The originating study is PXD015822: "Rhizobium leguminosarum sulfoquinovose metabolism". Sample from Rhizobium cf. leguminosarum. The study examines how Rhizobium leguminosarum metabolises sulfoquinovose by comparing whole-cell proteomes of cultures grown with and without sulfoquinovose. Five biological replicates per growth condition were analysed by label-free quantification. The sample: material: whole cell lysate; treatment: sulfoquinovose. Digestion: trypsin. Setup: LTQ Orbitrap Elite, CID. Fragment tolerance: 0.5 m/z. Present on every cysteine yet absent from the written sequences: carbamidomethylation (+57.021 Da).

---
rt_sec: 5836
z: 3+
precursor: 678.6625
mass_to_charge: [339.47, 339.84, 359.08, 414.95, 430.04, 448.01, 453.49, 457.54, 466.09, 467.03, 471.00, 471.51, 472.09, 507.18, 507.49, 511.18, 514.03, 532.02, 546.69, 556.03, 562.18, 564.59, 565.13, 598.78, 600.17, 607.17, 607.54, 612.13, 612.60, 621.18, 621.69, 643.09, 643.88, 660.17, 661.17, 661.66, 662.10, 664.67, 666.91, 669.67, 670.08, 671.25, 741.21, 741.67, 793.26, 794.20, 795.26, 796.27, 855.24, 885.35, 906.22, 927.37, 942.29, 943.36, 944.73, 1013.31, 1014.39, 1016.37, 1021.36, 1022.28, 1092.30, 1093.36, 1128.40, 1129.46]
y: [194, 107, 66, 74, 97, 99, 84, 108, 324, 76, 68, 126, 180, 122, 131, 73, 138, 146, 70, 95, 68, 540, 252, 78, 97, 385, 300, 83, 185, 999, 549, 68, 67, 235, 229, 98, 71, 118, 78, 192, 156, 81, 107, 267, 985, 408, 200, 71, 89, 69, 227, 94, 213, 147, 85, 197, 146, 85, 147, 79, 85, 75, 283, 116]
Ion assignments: y4 (466.09); y7 (793.26); y8 (906.22); y8++ (453.49); y9 (1021.36); y9++ (511.18); y10 (1092.30); y10++ (546.69); b3 (471.00); b7 (942.29); b7++ (471.51); b8 (1013.31); b8++ (507.18); b9 (1128.40); b9++ (564.59); b10++ (621.18); y6-H2O (660.17); b11-H2O++ (669.67); y4 isotope (467.03); y7 isotope (794.20); b7 isotope (943.36); b8 isotope (1014.39); y9 isotope (1022.28); b9 isotope (1129.46)
Peptide: WFHPNLFADLDPDATFK
Confidence: confident
Calculated monoisotopic mass: 2032.9683 Da
Precursor error: -1.3 ppm
Cleavages seen: 6 of 16
Precursor neutral mass: 2032.966 Da